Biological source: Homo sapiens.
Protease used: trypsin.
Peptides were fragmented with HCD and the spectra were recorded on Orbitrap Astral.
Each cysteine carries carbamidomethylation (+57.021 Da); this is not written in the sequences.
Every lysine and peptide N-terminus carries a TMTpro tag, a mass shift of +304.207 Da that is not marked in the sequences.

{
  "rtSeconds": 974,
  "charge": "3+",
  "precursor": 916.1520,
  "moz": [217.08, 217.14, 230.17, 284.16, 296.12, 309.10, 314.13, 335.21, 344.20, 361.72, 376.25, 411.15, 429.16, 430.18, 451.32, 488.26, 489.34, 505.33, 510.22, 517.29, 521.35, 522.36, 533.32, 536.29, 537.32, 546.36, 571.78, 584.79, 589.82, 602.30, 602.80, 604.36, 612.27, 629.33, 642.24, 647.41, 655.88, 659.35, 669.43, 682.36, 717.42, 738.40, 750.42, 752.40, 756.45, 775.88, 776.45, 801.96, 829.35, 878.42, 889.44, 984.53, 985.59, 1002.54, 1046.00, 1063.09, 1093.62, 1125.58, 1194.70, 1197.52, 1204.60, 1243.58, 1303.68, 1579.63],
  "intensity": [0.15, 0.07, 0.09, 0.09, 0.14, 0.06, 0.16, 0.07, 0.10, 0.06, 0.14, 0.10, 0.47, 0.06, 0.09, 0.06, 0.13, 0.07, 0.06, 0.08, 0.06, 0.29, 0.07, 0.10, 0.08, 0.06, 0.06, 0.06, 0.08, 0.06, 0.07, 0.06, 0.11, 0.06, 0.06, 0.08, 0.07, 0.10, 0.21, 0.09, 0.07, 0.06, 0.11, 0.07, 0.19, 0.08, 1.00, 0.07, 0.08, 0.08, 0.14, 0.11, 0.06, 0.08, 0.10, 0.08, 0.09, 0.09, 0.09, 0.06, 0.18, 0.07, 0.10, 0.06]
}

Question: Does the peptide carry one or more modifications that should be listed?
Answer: Modifications to report: none.

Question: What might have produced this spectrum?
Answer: AIGTEPDTDVLSEIMNSFAK 99%

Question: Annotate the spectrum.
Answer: 296.12 = internal PDT-H2O; 314.13 = internal PDT; 335.21 = y3 2+; 376.25 = b1; 429.16 = internal PDTD; 451.32 = y1; 489.34 = b2; 505.33 = y2-NH3; 522.36 = y2; 546.36 = b3; 647.41 = b4; 669.43 = y3; 756.45 = y4; 776.45 = b5; 984.53 = y6-NH3; 1204.60 = b9; 1303.68 = b10

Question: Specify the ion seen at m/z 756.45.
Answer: m/z 756.45 corresponds to y4, i.e. the last 4 residues (SFAK), charge 1+.

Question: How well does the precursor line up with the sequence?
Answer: The calculated m/z equals 916.1537; accordingly, the error equals -1.8 ppm.

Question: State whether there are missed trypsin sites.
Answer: The peptide contains none.

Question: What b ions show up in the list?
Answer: b1, b2, b3, b4, b5, b9 and b10.